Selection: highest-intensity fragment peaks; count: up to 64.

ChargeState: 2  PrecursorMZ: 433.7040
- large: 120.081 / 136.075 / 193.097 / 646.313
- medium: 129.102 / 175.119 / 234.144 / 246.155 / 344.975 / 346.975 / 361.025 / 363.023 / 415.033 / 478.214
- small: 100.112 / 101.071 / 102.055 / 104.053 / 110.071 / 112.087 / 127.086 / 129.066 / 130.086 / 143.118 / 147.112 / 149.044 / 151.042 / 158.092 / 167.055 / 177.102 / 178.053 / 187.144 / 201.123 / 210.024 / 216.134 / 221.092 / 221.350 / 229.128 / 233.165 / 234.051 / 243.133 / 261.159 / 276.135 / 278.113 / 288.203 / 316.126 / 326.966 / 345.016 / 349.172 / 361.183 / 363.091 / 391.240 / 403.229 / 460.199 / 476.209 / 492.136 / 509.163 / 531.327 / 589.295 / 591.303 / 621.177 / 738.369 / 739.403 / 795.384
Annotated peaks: 175.12 y1+ +R | 246.16 y2+ +A | 361.18 y3+ +D | 476.21 y4+ +D | 589.30 y5+ +I | 646.31 y6+ +G | 221.09 b2+ +GY | 278.11 b3+ +G | 158.09 y1-NH3+ | 229.13 y2-NH3+ | 193.10 a2+ | 112.09 imm R-NH3 | 136.08 imm Y
ID: GYGIDDAR
Probability correct: 0.99
Calculated mass: 865.3930 Da
Bonds covered: 6 of 7
Precursor neutral mass: 865.393 Da
Stretches of unproven order: G1-Y2

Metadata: Proteolytic enzyme: trypsin. Instrument | Orbitrap Fusion. The software merged each recognised isotope cluster into one peak at charge 1.